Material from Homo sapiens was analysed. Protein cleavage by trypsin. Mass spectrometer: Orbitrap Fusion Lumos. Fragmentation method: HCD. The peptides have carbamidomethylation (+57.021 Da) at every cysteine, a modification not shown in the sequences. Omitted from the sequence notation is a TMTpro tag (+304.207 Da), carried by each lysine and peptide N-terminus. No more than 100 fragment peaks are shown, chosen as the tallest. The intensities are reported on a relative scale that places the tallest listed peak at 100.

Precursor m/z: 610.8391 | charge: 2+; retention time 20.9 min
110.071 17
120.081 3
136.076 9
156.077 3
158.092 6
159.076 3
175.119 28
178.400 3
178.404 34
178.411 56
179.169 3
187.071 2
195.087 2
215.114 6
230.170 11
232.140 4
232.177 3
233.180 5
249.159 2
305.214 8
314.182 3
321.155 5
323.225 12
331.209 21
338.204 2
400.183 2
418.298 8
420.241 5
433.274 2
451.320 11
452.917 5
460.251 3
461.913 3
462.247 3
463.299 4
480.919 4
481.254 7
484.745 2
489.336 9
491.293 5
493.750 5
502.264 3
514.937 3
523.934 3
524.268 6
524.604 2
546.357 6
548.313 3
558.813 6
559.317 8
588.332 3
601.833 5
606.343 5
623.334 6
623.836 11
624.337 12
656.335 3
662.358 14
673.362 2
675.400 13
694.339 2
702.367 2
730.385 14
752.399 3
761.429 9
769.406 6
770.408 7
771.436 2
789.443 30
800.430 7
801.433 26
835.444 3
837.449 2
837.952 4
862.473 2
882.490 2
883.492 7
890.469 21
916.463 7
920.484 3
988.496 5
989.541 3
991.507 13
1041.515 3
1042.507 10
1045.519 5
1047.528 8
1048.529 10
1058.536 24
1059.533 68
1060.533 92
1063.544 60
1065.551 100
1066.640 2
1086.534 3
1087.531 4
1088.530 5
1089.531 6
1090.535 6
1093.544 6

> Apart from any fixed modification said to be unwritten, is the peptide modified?
No, none to report.

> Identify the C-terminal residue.
Arginine, written R.

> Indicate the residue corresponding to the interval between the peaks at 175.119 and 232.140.
A difference of 57.021 is observed; it matches glycine (G), residue mass 57.021.

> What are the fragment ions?
158.092 -> y1-NH3+, 175.119 -> y1+, 215.114 -> y2-NH3+, 232.140 -> y2+, 305.214 -> intact tag, 314.182 -> y3-NH3+, 331.209 -> y3+, 460.251 -> y4+, 463.299 -> a1+, 491.293 -> b1+, 548.313 -> b2+, 559.317 -> y5+, 601.833 -> prec-H2O++, 656.335 -> y6-NH3+, 662.358 -> b3+, 673.362 -> y6+, 730.385 -> y7+, 761.429 -> b4+, 862.473 -> a5+, 890.469 -> b5+, 989.541 -> b6+

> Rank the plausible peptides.
1) WGNVEVGR - 0.99